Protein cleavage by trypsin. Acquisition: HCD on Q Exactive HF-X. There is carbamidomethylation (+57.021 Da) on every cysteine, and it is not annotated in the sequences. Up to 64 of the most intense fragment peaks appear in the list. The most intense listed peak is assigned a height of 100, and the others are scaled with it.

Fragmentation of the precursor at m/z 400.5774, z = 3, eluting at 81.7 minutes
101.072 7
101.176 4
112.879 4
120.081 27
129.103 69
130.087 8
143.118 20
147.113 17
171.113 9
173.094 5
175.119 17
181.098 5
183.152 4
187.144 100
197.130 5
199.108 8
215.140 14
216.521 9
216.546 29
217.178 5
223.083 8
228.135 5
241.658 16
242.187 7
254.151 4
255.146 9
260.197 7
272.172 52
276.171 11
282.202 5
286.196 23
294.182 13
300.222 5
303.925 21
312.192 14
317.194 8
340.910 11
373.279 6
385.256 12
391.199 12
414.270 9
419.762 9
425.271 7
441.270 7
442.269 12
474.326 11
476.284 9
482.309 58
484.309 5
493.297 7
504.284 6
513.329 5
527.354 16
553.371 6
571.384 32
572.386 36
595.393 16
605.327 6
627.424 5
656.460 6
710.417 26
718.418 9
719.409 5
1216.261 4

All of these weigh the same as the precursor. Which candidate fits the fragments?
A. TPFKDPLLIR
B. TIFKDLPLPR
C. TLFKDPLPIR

Answer: B, TIFKDLPLPR. b and y ions matched to peaks: 2 for A, 12 for B and 8 for C.

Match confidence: 99%
Explained peaks:
120.081 → immonium F
175.119 → y1
187.144 → a2
197.130 → b2-H2O
215.140 → b2
241.658 → y4^2
255.146 → y2-NH3
272.172 → y2
276.171 → internal FK
385.256 → y3
391.199 → internal FKD
419.762 → y7^2
482.309 → y4
493.297 → y8^2
504.284 → internal IFKD
595.393 → y5
605.327 → b5
710.417 → y6
718.418 → b6
Probable co-eluting peptide: LKITAVPTLLK, charge 3, m/z 399.60; its peaks: y1 147.113, b2 242.187, y2 260.197, y3 373.279, y4 474.326, b5 527.354, y5 571.384